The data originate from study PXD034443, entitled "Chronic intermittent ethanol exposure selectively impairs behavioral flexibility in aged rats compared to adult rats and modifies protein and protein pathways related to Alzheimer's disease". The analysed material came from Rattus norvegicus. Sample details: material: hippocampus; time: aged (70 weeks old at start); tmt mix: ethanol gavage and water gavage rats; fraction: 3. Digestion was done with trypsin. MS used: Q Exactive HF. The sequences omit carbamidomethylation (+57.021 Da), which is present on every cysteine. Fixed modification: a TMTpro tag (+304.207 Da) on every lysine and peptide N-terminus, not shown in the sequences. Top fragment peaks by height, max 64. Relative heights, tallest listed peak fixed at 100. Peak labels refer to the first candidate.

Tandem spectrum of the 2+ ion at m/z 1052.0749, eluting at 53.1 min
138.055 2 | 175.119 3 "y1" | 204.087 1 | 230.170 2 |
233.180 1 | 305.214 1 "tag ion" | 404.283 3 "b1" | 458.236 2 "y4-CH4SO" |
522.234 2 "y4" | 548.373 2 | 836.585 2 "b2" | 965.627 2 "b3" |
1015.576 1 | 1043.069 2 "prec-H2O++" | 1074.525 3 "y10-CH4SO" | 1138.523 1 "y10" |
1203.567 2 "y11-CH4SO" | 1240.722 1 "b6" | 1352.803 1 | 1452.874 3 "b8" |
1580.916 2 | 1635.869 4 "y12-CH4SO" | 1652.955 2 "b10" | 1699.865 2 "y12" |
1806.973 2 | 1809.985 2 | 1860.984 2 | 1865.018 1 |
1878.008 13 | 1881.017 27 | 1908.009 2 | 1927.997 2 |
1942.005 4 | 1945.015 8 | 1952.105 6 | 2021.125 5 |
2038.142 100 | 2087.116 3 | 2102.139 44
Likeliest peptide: VKEGMSIVEAM(ox)ER (good)
Modifications: oxidation on M11
Matched intensity: 13%
Neutral mass: 2102.135 Da
Order not shown by the fragments: G4-S6, I7-V8, M11-E12